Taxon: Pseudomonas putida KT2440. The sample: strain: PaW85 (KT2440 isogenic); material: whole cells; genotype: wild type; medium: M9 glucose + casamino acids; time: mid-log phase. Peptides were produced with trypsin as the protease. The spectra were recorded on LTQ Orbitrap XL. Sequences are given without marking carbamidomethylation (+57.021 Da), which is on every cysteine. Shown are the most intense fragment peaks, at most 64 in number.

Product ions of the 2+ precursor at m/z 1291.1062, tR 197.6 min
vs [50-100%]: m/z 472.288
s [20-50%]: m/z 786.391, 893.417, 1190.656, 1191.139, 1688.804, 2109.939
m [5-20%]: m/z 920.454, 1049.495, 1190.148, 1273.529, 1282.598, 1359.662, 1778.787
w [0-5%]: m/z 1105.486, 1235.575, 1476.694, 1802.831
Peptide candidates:
* YKGLGEMNPDQLWETTMDPTVR, 0.90
Modified residues: none
Elemental formula: C112H173N29O37S2
Mass error: -0.4 ppm
Intensity explained: 64%
Backbone bonds with an ion: 7 of 21
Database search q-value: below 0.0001
Source protein: DNA gyrase subunit B (gyrB, P13364)
Location: 741-762
Taxon: Pseudomonas putida
Residues the ladder does not order: Y1-M7, P9-D10, Q11-L12, T15-D18, P19-R22
Peak annotations: 472.29 is y4 | 893.42 is b8 | 920.45 is y8 | 1049.50 is y9 | 1105.49 is b10 | 1235.58 is y10 | 1282.60 is precursor-NH3++ | 1476.69 is y12 | 1688.80 is y14 | 1802.83 is y15 | 2109.94 is b18